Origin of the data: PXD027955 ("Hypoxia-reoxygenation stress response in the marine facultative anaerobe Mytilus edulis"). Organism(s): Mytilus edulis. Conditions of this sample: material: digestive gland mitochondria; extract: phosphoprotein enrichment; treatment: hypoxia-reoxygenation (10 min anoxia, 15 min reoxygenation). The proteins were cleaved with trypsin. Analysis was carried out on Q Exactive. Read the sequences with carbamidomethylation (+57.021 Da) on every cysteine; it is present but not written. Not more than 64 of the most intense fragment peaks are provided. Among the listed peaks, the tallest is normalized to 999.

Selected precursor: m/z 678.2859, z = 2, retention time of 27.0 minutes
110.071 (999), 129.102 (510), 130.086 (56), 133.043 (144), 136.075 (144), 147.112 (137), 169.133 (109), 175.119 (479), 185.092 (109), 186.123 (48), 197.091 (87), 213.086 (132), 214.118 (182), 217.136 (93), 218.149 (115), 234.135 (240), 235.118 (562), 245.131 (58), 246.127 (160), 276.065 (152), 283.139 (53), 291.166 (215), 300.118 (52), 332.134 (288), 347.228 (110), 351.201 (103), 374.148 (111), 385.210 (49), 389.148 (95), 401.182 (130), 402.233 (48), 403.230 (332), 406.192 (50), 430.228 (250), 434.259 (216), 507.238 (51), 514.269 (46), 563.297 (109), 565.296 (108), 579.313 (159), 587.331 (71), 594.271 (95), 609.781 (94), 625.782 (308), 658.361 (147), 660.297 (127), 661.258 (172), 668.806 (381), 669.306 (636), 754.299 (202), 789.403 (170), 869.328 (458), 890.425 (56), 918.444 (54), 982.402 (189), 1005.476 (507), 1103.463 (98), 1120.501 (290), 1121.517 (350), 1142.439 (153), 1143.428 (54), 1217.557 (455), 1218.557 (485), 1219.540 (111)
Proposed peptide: VNCIDCSTDSGK - 0.90
Modifications: only the fixed ones
Formula: C51H86N16O23S2
Calculated mass: 1354.5493 Da
Precursor mass error: +5.8 ppm
From protein: DMXL (MEDL_12864, A0A8S3QQW5)
Protein positions: 47-58
Fragment assignments:
mz,ion
129.102,y1-18
130.086,y1-17
133.043,imm(C(cam))
147.112,y1
186.123,a2
197.091,b2-17
214.118,b2
291.166,y3
374.148,b3
406.192,y4
507.238,y5
594.271,y6
754.299,y7
869.328,y8
1142.439,y10
Another precursor seems to contribute: HPDSEMAQNAVR (2+), giving y1 175.119, b2 235.118, y6 658.361, y7 789.403, y8 918.444, y9 1005.476, y10 1120.501, y11 1217.557